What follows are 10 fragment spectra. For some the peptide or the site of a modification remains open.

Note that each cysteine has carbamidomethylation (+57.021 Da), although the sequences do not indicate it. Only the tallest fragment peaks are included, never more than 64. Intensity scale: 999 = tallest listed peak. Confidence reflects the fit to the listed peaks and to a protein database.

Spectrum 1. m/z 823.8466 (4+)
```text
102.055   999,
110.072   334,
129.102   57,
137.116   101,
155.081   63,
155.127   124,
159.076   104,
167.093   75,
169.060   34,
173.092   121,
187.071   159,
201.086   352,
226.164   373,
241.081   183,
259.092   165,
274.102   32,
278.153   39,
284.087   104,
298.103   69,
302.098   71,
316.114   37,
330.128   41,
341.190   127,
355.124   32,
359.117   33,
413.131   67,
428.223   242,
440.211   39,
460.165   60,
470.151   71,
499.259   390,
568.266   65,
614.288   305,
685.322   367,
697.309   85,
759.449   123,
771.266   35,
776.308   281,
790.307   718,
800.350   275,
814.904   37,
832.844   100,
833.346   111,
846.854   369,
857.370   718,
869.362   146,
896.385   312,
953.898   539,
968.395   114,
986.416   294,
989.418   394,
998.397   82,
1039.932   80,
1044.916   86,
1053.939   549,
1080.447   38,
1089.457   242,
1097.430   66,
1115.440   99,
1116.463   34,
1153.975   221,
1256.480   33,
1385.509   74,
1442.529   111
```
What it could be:
1. SR(+10)GEQEGDEEEEGHIVDAEAEEGDADASDAK(+8) (confident)
Backbone bonds with an ion: 23 of 30
Ion assignments: y1 (155.127) | y2 (226.164) | y3 (341.190) | y4 (428.223) | y5 (499.259) | y6 (614.288) | y7 (685.322) | y8 (800.350) | y9 (857.370) | y10 (986.416) | y11 (1115.440) | b4 (440.211) | b5 (568.266) | b6 (697.309) | b8 (869.362) | b9 (998.397) | b11 (1256.480) | b14²⁺ (790.307) | b15²⁺ (846.854) | b16²⁺ (896.385) | b17²⁺ (953.898) | b18²⁺ (989.418) | b19²⁺ (1053.939) | b20²⁺ (1089.457) | b21²⁺ (1153.975) | y1-H2O (137.116) | y10-H2O (968.395) | b20-H2O²⁺ (1080.447) | int AS (159.076) | int GE-H2O (169.060) | int AE-CO (173.092) | int GE (187.071) | int AE (201.086) | int EE-H2O (241.081) | int EE (259.092) | int DAS (274.102) | int EGD-H2O (284.087) | int EEG-H2O (298.103) | int EGD (302.098) | int EEG (316.114) | int EAE (330.128) | int GDAD (359.117) | Imm-E (102.055) | Imm-H (110.072)

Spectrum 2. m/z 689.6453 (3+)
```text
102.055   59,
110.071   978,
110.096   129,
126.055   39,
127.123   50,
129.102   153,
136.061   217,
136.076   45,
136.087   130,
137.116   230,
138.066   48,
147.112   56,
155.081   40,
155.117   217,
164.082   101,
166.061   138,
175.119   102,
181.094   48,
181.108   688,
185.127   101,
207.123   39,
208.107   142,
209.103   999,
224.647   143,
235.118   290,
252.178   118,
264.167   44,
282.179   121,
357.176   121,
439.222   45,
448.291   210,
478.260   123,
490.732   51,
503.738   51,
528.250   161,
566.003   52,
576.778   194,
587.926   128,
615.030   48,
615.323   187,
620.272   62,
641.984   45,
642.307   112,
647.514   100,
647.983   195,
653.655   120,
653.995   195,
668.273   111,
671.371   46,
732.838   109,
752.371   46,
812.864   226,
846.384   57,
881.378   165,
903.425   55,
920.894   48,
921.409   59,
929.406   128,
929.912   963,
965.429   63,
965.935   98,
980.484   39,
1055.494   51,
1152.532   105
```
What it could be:
1. HAPHCLSEEEGEQDR(+10)PR(+10) (confident)
Backbone bonds with an ion: 10 of 16
Ion assignments: y1 (185.127) | y2 (282.179) | y3 (448.291) | y3²⁺ (224.647) | y7²⁺ (439.222) | y8²⁺ (503.738) | y12²⁺ (732.838) | y13²⁺ (812.864) | y14²⁺ (881.378) | y14³⁺ (587.926) | y15²⁺ (929.912) | y16²⁺ (965.429) | b2 (209.103) | y2-H2O (264.167) | y15-H2O²⁺ (920.894) | y15-NH3²⁺ (921.409) | a2 (181.108) | int PH-CO (207.123) | int PH (235.118) | Imm-E (102.055) | Imm-H (110.071) | y16²⁺ 13C (965.935)

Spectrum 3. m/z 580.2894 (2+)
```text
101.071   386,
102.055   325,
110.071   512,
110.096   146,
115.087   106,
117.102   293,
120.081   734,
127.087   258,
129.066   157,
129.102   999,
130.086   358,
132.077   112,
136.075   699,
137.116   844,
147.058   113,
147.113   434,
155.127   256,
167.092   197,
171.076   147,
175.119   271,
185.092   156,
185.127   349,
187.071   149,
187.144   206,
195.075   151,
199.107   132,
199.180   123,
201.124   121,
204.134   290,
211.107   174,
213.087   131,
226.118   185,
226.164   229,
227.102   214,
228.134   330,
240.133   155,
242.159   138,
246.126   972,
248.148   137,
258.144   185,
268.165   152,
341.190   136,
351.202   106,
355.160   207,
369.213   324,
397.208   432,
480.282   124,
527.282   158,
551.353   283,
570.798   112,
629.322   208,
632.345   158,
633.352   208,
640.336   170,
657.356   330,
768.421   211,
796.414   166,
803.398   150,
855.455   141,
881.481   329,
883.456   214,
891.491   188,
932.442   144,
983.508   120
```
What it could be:
1. VQEYGELDAK(+8) (probable)
Backbone bonds with an ion: 6 of 9
Ion assignments: y1 (155.127) | y2 (226.164) | y3 (341.190) | y6 (640.336) | y7 (803.398) | y8 (932.442) | b2 (228.134) | y1-H2O (137.116) | b2-NH3 (211.107) | Imm-Q (101.071) | Imm-E (102.055) | Imm-Y (136.075)

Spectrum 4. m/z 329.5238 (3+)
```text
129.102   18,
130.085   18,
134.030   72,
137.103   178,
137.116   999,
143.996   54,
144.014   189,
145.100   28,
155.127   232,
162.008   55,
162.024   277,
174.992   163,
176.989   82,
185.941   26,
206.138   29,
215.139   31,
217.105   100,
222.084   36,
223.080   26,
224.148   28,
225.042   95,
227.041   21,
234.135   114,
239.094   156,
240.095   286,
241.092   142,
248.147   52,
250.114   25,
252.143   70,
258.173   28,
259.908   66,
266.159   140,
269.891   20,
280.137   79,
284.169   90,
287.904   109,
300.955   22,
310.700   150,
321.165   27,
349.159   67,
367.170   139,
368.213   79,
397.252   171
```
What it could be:
1. DK(+8)DSK(+8)LEK(+8) (confident)
Backbone bonds with an ion: 5 of 7
Ion assignments: y1 (155.127) | y2 (284.169) | y3 (397.252) | y5²⁺ (310.700) | y6²⁺ (368.213) | b2 (252.143) | b3 (367.170) | y1-H2O (137.116) | y2-H2O (266.159) | b2-H2O (234.135) | b3-H2O (349.159) | a2 (224.148)

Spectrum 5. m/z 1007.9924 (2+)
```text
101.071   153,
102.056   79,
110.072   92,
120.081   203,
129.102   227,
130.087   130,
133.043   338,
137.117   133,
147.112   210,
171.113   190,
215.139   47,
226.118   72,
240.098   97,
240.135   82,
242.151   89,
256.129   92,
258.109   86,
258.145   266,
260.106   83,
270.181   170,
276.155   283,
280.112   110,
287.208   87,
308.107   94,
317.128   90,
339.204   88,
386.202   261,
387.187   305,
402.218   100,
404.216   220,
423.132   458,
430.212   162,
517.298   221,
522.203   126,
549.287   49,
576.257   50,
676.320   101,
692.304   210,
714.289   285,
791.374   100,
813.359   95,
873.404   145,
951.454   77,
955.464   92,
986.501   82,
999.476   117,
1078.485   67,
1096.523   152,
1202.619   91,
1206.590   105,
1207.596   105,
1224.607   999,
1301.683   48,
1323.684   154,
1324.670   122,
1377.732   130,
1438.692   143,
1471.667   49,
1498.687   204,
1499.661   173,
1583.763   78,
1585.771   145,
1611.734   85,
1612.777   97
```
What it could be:
1. LGVCFDVPTASVTEIQEK + a sodium ion in place of a proton (+21.982 Da) (site open) (probable)
Ion assignments: y1 (147.112) | y2 (276.155) | y3 (404.216) | y4 (517.298) | y8 (955.464) | y11 (1224.607) | y12 (1323.684) | y13 (1438.692) | y14 (1585.771) | y15²⁺ (873.404) | y17²⁺ (951.454) | b2 (171.113) | b3 (270.181) | b4 (430.212) | b6 (692.304) | b7 (791.374) | b14 (1498.687) | y1-H2O (129.102) | y1-NH3 (130.087) | y2-H2O (258.145) | y3-H2O (386.202) | y3-NH3 (387.187) | y11-H2O (1206.590) | a4 (402.218) | prec-NH3²⁺ (999.476) | int QE-H2O (240.098) | int IQ (242.151) | int QE (258.109) | int VC (260.106) | int CF-CO (280.112) | int CF (308.107) | int GVC (317.128) | int CFD (423.132) | int VCFD (522.203) | Imm-Q (101.071) | Imm-E (102.056) | Imm-F (120.081) | Imm-C(cam) (133.043) | y11-H2O 13C (1207.596)

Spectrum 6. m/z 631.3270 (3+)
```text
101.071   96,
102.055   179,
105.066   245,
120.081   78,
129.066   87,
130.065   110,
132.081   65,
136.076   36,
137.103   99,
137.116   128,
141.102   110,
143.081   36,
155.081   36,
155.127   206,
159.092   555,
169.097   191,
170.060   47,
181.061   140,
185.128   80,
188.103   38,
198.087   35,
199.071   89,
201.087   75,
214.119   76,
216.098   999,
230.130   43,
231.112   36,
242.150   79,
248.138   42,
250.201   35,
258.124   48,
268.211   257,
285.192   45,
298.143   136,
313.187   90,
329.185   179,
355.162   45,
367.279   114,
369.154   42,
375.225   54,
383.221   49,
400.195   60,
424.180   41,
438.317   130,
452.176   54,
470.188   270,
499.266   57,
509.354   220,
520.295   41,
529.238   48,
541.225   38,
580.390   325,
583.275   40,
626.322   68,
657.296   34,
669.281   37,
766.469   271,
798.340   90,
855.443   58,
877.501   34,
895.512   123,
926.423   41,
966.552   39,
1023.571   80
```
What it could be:
1. SQLPAEGDAGAEWAAAVLK(+8) (confident)
Backbone bonds with an ion: 12 of 18
Ion assignments: y1 (155.127) | y2 (268.211) | y3 (367.279) | y4 (438.317) | y5 (509.354) | y6 (580.390) | y7 (766.469) | y8 (895.512) | y9 (966.552) | y10 (1023.571) | b2 (216.098) | b3 (329.185) | b10 (926.423) | y1-H2O (137.116) | y2-H2O (250.201) | y7-NH3²⁺ (375.225) | y8-H2O (877.501) | b2-H2O (198.087) | b2-NH3 (199.071) | a2 (188.103) | int AG (129.066) | int PA-CO (141.102) | int AA (143.081) | int PA (169.097) | int AE (201.087) | int AAA (214.119) | int WA-CO (230.130) | int QL (242.150) | int WA (258.124) | int AAAV (313.187) | int PAEG (355.162) | int WAAA (400.195) | int PAEGD (470.188) | int PAEGDA (541.225) | Imm-Q (101.071) | Imm-E (102.055) | Imm-W (159.092)

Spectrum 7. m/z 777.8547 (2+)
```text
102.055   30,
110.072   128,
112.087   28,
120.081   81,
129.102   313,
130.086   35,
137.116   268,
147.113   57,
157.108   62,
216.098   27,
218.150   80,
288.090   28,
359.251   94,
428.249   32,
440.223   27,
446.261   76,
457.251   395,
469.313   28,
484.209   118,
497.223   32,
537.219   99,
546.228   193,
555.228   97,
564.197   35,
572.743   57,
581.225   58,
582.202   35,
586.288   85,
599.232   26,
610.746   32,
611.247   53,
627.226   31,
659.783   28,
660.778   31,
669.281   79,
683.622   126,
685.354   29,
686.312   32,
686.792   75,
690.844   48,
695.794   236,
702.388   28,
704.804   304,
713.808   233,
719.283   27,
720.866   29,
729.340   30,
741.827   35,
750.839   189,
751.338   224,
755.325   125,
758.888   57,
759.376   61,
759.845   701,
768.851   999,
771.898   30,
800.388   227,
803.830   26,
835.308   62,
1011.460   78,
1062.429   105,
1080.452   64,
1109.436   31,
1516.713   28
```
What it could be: none found

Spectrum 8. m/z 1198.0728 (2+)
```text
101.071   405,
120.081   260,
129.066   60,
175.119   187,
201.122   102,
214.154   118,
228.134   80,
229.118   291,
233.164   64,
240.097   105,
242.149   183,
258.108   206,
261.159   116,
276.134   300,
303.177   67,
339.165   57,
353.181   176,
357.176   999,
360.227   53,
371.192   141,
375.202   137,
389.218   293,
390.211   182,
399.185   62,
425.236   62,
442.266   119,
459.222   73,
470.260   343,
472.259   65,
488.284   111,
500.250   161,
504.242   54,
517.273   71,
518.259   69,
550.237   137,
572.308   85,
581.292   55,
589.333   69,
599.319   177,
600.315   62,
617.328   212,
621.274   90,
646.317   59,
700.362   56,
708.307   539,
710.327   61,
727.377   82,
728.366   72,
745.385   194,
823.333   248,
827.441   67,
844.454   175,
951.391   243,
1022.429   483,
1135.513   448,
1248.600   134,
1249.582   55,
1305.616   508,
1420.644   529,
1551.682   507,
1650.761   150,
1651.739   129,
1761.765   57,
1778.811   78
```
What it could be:
1. VEQLFQVMN(deam)GILAQDSACSQR (confident)
Backbone bonds with an ion: 19 of 20
Ion assignments: y1 (175.119) | y2 (303.177) | y3 (390.211) | y4 (550.237) | y5 (621.274) | y6 (708.307) | y7 (823.333) | y8 (951.391) | y9 (1022.429) | y10 (1135.513) | y11 (1248.600) | y12 (1305.616) | y13 (1420.644) | y14 (1551.682) | y15 (1650.761) | y16 (1778.811) | b2 (229.118) | b3 (357.176) | b4 (470.260) | b5 (617.328) | b6 (745.385) | b7 (844.454) | b3-H2O (339.165) | b5-H2O (599.319) | b6-H2O (727.377) | b6-NH3 (728.366) | a2 (201.122) | a4 (442.266) | a5 (589.333) | int QL-CO (214.154) | int QV (228.134) | int LF-CO (233.164) | int EQ-H2O (240.097) | int QL (242.149) | int EQ (258.108) | int LF (261.159) | int FQ (276.134) | int EQL-H2O (353.181) | int EQL (371.192) | int FQV (375.202) | int QLF (389.218) | int LFQV (488.284) | int QLFQ (517.273) | int EQLF (518.259) | Imm-Q (101.071) | Imm-F (120.081)

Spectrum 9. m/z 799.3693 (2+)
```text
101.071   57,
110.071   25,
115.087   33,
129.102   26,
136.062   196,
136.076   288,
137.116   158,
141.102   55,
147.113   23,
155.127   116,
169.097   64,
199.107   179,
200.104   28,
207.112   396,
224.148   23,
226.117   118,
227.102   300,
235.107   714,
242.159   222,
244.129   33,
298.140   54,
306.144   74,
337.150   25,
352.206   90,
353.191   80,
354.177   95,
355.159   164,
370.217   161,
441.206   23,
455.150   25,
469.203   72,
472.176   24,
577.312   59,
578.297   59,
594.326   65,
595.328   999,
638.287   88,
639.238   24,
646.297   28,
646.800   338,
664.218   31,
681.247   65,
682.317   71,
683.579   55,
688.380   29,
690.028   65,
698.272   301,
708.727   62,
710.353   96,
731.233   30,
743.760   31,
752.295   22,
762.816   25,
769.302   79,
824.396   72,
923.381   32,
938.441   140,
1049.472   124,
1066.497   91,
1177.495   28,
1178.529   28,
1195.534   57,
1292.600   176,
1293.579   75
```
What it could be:
1. YAAPEQNNDPQQSK(+8) (confident)
Backbone bonds with an ion: 11 of 13
Ion assignments: y1 (155.127) | y2 (242.159) | y3 (370.217) | y5 (595.328) | y6 (710.353) | y7 (824.396) | y8 (938.441) | y9 (1066.497) | y10 (1195.534) | y11 (1292.600) | y11²⁺ (646.800) | y12²⁺ (682.317) | b2 (235.107) | b3 (306.144) | y1-H2O (137.116) | y2-H2O (224.148) | y3-H2O (352.206) | y3-NH3 (353.191) | y5-H2O (577.312) | y5-NH3 (578.297) | y9-NH3 (1049.472) | y11-NH3²⁺ (638.287) | a2 (207.112) | int AP-CO (141.102) | int AP (169.097) | int PE-CO (199.107) | int PQ (226.117) | int PE (227.102) | int APE (298.140) | int PEQ-H2O (337.150) | int PQQ (354.177) | int PEQ (355.159) | int PQQS (441.206) | int PEQN (469.203) | int QNND (472.176) | int PEQNND (698.272) | Imm-Q (101.071) | Imm-Y (136.076)

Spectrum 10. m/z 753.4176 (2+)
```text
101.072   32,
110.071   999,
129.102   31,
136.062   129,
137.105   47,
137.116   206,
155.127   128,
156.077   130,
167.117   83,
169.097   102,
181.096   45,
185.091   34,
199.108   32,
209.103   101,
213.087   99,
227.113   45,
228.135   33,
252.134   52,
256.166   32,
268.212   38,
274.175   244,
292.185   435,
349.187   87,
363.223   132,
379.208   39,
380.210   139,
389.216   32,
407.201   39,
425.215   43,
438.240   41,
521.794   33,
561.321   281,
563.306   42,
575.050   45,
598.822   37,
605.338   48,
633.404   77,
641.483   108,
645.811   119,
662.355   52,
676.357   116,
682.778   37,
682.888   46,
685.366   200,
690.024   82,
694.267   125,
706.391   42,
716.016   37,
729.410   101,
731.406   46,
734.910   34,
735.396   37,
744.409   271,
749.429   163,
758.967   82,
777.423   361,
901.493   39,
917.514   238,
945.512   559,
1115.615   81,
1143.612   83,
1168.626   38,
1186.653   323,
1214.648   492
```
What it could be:
1. R(+10)GAPAAATAPAPTAHK(+8) (confident)
Backbone bonds with an ion: 7 of 15
Ion assignments: y1 (155.127) | y2 (292.185) | y3 (363.223) | y5 (561.321) | y7 (729.410) | y9 (901.493) | b7 (605.338) | b8 (706.391) | b9 (777.423) | b9²⁺ (389.216) | b11 (945.512) | b13 (1143.612) | b14 (1214.648) | b15²⁺ (676.357) | y1-H2O (137.116) | y2-H2O (274.175) | b9-H2O²⁺ (380.210) | b13-H2O²⁺ (563.306) | b14-H2O²⁺ (598.822) | a9 (749.429) | a11 (917.514) | a13 (1115.615) | a14 (1186.653) | prec-H2O²⁺ (744.409) | int AP (169.097) | int PT-H2O (181.096) | int PT (199.108) | int AH (209.103) | int PTAH (407.201) | Imm-H (110.071)

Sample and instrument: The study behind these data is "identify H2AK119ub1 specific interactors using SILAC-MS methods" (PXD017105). Species sampled: Homo sapiens. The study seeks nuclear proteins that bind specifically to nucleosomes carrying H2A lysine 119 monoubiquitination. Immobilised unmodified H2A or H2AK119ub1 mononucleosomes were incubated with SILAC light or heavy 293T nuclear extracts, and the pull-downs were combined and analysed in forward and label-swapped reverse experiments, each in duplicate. The sample: strain: HEK293T; material: nuclear extract pull-down; extract: mononucleosome pull-down, in-gel digest; bait: H2AK119ub1 mononucleosome and unmodified H2A mononucleosome mixed. The digestion used trypsin. Run on Q Exactive, fragmented with HCD.